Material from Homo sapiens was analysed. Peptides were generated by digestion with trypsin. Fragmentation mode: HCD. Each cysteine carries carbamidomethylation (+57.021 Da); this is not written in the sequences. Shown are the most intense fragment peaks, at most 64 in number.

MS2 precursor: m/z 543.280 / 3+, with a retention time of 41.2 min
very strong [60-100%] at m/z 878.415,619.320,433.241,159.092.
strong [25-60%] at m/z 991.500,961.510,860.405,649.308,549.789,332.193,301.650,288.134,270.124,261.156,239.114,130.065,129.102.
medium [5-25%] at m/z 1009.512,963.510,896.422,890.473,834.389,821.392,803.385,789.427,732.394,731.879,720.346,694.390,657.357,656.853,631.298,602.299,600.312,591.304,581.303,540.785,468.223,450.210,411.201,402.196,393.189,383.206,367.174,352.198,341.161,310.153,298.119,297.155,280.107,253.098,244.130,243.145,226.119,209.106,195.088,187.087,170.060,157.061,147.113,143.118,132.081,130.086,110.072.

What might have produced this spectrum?
EWITHATGIWTANK
Confidence: almost certain

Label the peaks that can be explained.
imm H = 110.072 | y1-H2O = 129.102 | y1-NH3 = 130.086 | y1 = 147.113 | imm W = 159.092 | TH internal = 239.114 | y2-H2O = 243.145 | y2-NH3 = 244.130 | y2 = 261.156 | a2 = 288.134 | b2-H2O = 298.119 | y5-NH3++ = 301.650 | THA internal = 310.153 | y3 = 332.193 | ITH internal = 352.198 | HATG internal = 367.174 | b3-H2O = 411.201 | y4 = 433.241 | y10-H2O++ = 540.785 | y10++ = 549.789 | y11-H2O++ = 591.304 | y11++ = 600.312 | y5-NH3 = 602.299 | y5 = 619.320 | b5-H2O = 649.308 | y12++ = 656.853 | y12++ iso1 = 657.357 | b6-H2O = 720.346 | y7 = 789.427 | b7-H2O = 821.392 | b8-H2O = 878.415 | y8 = 890.473 | b8 = 896.422 | y9 = 961.510 | b9-H2O = 991.500 | b9 = 1009.512

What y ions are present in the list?
y1, y2, y3, y4, y5, y7, y8, y9, y10, y11 and y12.

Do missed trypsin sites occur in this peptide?
No missed sites.